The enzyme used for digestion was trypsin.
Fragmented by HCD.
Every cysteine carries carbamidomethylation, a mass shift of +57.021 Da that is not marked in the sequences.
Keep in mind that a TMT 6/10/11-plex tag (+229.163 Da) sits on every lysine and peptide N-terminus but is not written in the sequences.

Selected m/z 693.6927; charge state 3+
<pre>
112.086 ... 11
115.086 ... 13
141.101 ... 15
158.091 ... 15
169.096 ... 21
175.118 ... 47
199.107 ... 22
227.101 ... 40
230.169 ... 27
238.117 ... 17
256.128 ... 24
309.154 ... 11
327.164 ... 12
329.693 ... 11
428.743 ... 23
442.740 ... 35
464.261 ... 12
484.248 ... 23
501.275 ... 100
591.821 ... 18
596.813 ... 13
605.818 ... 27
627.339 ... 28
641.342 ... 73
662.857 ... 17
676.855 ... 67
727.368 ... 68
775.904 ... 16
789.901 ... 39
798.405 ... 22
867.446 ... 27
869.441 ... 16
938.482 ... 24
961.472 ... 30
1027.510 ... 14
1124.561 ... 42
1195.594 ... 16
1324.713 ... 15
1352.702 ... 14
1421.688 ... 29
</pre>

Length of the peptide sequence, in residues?
Residues: 19.

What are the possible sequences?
{"NSARPEAPGTAAPEPASAR": 0.99}

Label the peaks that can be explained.
112.086 -> imm. R-NH3 | 141.101 -> internal-AP-CO | 158.091 -> y1-NH3 | 169.096 -> internal-AP | 175.118 -> y1 | 199.107 -> internal-PE-CO | 227.101 -> internal-PE | 230.169 -> cleaved tag | 238.117 -> internal-PGT-H2O | 256.128 -> internal-PGT | 327.164 -> internal-APGT | 329.693 -> b4²⁺ | 442.740 -> b6²⁺ | 484.248 -> y5-NH3 | 501.275 -> y5 | 596.813 -> b10-H2O²⁺ | 605.818 -> b10²⁺ | 641.342 -> b11²⁺ | 676.855 -> b12²⁺ | 727.368 -> y7 | 789.901 -> b14²⁺ | 798.405 -> y8 | 867.446 -> b6-NH3 | 869.441 -> y9 | 938.482 -> b7-NH3 | 1027.510 -> y11 | 1124.561 -> y12 | 1195.594 -> y13 | 1324.713 -> a12 | 1352.702 -> b12 | 1421.688 -> y15